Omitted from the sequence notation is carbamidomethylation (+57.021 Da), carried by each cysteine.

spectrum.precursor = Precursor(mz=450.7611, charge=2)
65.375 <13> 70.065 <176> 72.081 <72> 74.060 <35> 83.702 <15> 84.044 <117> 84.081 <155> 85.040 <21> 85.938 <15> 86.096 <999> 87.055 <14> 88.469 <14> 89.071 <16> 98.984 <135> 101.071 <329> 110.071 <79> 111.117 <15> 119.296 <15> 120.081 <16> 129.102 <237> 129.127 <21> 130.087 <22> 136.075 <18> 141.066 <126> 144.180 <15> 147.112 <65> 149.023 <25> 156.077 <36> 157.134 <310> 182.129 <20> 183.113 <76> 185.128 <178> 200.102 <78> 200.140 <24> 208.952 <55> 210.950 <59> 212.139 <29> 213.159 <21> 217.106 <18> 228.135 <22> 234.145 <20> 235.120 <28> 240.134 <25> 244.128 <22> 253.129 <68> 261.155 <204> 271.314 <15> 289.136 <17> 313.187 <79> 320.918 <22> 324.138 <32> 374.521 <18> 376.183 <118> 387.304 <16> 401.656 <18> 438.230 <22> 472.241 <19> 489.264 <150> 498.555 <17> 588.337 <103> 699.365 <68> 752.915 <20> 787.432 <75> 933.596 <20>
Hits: {"LAQVIDNK": 0.99}
Modifications: none | Elemental formula: C39H69N11O13 | Backbone bonds with an ion: 7 of 7 | Residues whose order the peaks leave open: none
Peak identities: 72.08: V immonium, 84.04: Q-NH3 immonium, 84.08: K-NH3 immonium, 86.10: L/I immonium, 87.06: N immonium, 101.07: Q immonium, 129.10: y_1-H2O, 130.09: y_1-NH3, 147.11: y_1, 157.13: a_2, 185.13: b_2, 200.10: internal AQ, 200.14: internal QV-CO, 213.16: internal VI, 228.14: internal QV, 244.13: y_2-NH3, 261.16: y_2, 313.19: b_3, 376.18: y_3, 472.24: y_4-NH3, 489.26: y_4, 588.34: y_5, 699.37: y_6-NH3, 787.43: y_7

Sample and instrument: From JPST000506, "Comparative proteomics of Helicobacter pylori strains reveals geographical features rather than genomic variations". Digestion was done with trypsin.